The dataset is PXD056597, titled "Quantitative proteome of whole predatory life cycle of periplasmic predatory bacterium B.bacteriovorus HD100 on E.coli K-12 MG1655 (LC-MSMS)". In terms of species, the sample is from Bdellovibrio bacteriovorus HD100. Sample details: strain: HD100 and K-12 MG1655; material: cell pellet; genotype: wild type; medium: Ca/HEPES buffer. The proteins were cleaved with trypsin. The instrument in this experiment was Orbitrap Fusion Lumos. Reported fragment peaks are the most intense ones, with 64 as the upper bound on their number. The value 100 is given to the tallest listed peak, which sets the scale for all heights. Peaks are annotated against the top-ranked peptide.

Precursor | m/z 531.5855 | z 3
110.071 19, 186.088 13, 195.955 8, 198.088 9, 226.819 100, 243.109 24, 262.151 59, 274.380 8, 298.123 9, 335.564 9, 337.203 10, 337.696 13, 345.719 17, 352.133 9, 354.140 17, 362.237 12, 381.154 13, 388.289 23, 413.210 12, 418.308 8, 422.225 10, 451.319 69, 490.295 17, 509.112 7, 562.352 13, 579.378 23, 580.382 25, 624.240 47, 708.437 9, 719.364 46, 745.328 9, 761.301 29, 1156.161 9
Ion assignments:
ion	m/z
y_2	262.151
y_5	624.240
y_6	761.301
y_6^2	381.154
b_1	362.237
b_2	490.295
b_4	719.364
imm H	110.071
Candidates, best first:
  (tmtpro)-GQNDLHSC(cam)DSR	0.99
PTMs: a TMTpro tag on the N-terminus and carbamidomethylation on C8
Formula: C56[13C]7H102N20[15N]2O24S
Theoretical neutral mass: 1591.7334 Da
Mass error: +0.8 ppm
Backbone bonds with an ion: 6 of 10
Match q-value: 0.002
From protein: THIF family protein (Bd2354, Q6MKN4)
Species: Bdellovibrio bacteriovorus
Measured neutral mass: 1591.735 Da
Order not shown by the fragments: N3-D4, S7-D9, S10-R11